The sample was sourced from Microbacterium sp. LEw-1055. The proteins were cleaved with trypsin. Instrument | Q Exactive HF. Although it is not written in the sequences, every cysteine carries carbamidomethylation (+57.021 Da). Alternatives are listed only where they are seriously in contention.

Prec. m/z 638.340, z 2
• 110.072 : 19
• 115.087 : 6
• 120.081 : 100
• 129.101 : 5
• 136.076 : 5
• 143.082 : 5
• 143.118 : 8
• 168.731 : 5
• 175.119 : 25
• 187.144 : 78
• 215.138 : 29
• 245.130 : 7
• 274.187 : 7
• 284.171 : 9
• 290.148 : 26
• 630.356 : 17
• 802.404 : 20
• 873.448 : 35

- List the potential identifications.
  AAFLAGDAELAAR, high, 99%

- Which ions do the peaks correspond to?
  120.081: Imm-F; 873.448: y9; 290.148: b3; 175.119: y1; 802.404: y8; 630.356: y6; 115.087: a2; 143.082: b2

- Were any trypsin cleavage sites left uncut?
  No site was missed.